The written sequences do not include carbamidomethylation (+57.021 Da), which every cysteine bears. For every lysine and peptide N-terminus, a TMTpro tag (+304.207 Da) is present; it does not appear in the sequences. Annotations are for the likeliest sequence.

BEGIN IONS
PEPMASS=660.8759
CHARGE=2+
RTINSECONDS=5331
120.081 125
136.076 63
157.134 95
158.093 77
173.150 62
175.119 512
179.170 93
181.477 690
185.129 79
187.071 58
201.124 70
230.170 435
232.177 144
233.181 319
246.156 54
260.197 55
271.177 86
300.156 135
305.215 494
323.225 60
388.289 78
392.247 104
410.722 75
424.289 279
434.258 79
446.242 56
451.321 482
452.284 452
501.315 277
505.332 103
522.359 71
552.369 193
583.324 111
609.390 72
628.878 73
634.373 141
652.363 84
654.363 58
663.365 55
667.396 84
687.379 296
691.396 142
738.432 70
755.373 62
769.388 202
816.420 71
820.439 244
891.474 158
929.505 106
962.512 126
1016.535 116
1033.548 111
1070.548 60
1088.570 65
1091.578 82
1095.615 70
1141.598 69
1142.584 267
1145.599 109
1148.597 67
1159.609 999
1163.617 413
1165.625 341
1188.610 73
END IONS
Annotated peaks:
y1 +R: 175.119
y5: 501.315
y7 +GE: 687.379
y8 +E: 816.420
y9 +L: 929.505
b1 +S: 392.247
b2 +L: 505.332
b3 +E: 634.373
b4 +G: 691.396
b5 +E: 820.439
b6 +A: 891.474
b7 +A: 962.512
b8 +A: 1033.548
y1-17: 158.093
y2-17: 271.177
parent-17^2+: 652.363
LEG internal: 300.156
whole tag: 305.215
Call: SLEGEAAALR
Conf.: 0.99
Also possible: none in contention
Modified residues: only the fixed ones; Monoisotopic mass: 1319.7370 Da; Cleavages seen: 9 of 9; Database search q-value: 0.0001

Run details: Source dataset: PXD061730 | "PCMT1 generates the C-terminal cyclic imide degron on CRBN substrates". Species listed for the study: Homo sapiens and Mus musculus. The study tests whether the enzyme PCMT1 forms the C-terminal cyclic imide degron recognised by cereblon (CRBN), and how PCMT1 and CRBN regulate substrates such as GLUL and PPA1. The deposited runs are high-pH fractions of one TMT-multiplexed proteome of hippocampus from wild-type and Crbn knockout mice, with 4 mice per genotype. Digestion was done with trypsin. Acquired on Orbitrap Eclipse with HCD.